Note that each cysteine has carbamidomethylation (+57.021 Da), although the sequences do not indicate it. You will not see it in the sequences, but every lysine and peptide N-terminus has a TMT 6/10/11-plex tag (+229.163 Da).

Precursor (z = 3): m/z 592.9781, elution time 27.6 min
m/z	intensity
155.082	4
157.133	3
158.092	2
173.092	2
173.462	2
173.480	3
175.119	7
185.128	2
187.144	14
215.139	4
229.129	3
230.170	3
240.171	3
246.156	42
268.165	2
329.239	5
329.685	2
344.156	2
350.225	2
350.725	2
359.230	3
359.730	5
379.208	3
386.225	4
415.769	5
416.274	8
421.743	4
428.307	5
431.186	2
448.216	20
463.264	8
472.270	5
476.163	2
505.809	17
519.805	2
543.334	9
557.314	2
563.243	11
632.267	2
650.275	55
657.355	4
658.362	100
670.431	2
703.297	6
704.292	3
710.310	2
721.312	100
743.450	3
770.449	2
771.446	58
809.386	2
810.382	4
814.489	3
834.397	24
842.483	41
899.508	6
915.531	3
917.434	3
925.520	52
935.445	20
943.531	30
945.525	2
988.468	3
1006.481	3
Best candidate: VVDDLATIASDSDAR - 0.99
Mods: only the fixed ones
Formula: C71[13C]4H126N19[15N]O29
Theoretical neutral mass: 1775.9104 Da
Intensity explained: 86%
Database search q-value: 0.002
From protein: Pherophorin domain-containing protein (CHLRE_05g238687v5, A0A2K3DT09)
Taxon: Chlamydomonas reinhardtii
Assigned peaks:
175.12 → y(1)
246.16 → y(2)
448.22 → y(4)
563.24 → y(5)
650.28 → y(6)
721.31 → y(7)
834.40 → y(8)
935.45 → y(9)
1006.48 → y(10)
329.24 → b(1)
428.31 → b(2)
543.33 → b(3)
658.36 → b(4)
771.45 → b(5)
842.48 → b(6)
943.53 → b(7)
158.09 → y(1)-NH3
229.13 → y(2)-NH3
344.16 → y(3)-NH3
431.19 → y(4)-NH3
632.27 → y(6)-H2O
703.30 → y(7)-H2O
704.29 → y(7)-NH3
917.43 → y(9)-H2O
988.47 → y(10)-H2O
925.52 → b(7)-H2O
743.45 → a(5)
814.49 → a(6)
915.53 → a(7)
155.08 → int. AT-H2O
157.13 → int. LA-CO
173.09 → int. AT
185.13 → int. LA
187.14 → int. TI-CO
215.14 → int. TI
230.17 → whole tag

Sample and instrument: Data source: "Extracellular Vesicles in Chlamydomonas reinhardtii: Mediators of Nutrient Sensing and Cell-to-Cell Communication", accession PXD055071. In terms of species, the sample is from Chlamydomonas reinhardtii. The sample: material: extracellular vesicles from culture medium. Enzyme used for proteolysis: trypsin. Fragmentation by HCD; spectra measured on Orbitrap Fusion.